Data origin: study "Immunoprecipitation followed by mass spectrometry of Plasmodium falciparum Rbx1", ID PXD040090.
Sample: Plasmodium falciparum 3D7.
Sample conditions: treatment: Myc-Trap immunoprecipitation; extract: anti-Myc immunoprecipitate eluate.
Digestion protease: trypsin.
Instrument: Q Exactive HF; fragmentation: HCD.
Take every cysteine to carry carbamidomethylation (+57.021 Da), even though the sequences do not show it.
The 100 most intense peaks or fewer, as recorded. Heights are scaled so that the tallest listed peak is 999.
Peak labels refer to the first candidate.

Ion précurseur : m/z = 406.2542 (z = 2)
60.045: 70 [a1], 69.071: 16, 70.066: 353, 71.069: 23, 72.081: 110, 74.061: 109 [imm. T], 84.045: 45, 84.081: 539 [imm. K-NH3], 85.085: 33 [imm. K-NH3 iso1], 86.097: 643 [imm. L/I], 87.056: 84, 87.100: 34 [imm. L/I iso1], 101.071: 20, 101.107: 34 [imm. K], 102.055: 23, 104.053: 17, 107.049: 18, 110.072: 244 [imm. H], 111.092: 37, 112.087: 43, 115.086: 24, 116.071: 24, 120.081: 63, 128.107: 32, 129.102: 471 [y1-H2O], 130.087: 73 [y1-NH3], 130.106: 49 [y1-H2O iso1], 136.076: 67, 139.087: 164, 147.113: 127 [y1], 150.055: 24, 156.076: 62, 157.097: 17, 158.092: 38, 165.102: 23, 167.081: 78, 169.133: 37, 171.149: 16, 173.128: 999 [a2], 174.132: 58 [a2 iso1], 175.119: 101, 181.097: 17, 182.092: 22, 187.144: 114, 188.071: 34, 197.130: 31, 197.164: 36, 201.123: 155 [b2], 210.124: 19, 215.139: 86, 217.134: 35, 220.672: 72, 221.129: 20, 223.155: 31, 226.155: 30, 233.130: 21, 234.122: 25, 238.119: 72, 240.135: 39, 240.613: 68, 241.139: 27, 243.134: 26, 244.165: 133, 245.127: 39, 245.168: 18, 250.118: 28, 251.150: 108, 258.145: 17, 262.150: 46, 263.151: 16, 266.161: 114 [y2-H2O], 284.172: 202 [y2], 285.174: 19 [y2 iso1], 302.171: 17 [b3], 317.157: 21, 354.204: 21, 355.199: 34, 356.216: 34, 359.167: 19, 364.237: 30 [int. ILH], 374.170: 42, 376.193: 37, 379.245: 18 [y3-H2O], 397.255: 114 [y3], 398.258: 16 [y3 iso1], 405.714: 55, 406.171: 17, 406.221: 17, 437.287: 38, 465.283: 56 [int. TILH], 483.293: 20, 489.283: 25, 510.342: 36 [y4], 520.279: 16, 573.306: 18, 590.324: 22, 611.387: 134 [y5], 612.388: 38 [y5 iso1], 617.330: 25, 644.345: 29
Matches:
1. SLTILHK: firm
Calculated monoisotopic mass: 810.4963 Da
Share of listed intensity explained: 57%
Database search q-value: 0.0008
Protein's organism: Plasmodium falciparum